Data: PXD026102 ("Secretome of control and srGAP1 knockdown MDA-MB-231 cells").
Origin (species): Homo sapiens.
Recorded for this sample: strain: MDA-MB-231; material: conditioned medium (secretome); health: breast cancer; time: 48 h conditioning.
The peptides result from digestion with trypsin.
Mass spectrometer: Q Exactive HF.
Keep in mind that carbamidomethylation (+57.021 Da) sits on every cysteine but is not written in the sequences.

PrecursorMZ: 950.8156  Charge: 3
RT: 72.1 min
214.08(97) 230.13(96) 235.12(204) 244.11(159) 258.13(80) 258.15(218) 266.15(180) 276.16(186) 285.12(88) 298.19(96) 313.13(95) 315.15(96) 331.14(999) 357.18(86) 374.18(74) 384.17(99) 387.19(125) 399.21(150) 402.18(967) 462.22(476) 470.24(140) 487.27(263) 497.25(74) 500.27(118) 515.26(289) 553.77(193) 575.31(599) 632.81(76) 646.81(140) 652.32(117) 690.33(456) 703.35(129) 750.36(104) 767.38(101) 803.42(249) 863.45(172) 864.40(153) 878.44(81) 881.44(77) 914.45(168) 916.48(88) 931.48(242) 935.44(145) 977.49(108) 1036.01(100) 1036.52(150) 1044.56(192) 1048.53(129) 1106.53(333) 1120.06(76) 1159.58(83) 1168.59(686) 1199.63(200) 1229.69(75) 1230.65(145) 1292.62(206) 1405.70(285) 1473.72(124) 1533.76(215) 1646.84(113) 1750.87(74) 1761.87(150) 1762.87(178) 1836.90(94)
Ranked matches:
1. SGWALPPAPHSYINEWLQIDLGEEK - 0.99
Molecular formula: C132H192N32O39; Monoisotopic mass: 2849.4024 Da; Intensity explained: 67%; Backbone bonds with an ion: 16 of 24; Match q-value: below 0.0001; Protein: Neuropilin-1 (NRP1, O14786); Organism: Homo sapiens; Order not fixed by the main ion series: S1-W3, P7-A8, P9-H10, S11-Y12, N14-E15, G22-E23, E24-K25
Fragment annotation:
ion	m/z
int WA-28	230.13
int PH	235.12
int GW	244.11
int WA	258.13
y2-18	258.15
int PPA	266.15
y2	276.16
b3-18	313.13
int GWA	315.15
b3	331.14
int INE	357.18
a4	374.18
b4-18	384.17
y3-18	387.19
b4	402.18
y4	462.22
a5	487.27
b5-18	497.25
int PPAPH	500.27
b5	515.26
y5	575.31
b12(2+)	632.81
y6	690.33
y7	803.42
y8-17	914.45
y8	931.48
y17(2+)	1036.01
y17(2+) 13C	1036.52
y9	1044.56
y19(2+)	1120.06
y20-18(2+)	1159.58
y20(2+)	1168.59
y10	1230.65
y12	1473.72
y15	1836.90